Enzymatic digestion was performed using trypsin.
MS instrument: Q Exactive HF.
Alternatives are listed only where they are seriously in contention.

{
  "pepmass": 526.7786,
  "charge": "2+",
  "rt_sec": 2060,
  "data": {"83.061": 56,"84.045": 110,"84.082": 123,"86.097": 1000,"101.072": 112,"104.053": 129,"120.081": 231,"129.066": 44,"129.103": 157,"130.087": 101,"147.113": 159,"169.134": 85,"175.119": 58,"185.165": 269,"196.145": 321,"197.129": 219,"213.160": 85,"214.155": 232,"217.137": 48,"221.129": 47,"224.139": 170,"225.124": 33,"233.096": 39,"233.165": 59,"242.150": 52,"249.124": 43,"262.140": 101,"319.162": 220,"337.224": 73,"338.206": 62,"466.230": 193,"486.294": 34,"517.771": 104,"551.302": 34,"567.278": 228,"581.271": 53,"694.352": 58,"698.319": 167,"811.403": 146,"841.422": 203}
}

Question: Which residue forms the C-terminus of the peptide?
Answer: Lysine (K).

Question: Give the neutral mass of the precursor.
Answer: Neutral mass: 1051.543 Da; formula: (m/z − 1.00728) × 2.

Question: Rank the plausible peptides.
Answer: QLLMTFGDK, almost certain, 99%

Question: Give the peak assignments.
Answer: 147.113 y1, 262.140 y2, 319.162 y3, 466.230 y4, 567.278 y5, 698.319 y6, 811.403 y7, 242.150 b2, 129.103 y1-H2O, 130.087 y1-NH3, 224.139 b2-H2O, 225.124 b2-NH3, 337.224 b3-H2O, 338.206 b3-NH3, 101.072 a1, 214.155 a2, 517.771 parent-H2O 2+, 221.129 internal TF-CO, 233.096 internal MT, 249.124 internal TF, 84.045 Imm-Q-NH3, 84.082 Imm-K-NH3, 86.097 Imm-L/I, 104.053 Imm-M, 120.081 Imm-F

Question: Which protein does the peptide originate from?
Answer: Myosin regulatory light chain (A0A9E7YWL6, Locusta migratoria), residues 154 to 162.

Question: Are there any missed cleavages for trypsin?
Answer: No site was missed.

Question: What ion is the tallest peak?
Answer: The ion Imm-L/I gives the peak at m/z 86.097; it corresponds to the immonium ion of leucine or isoleucine.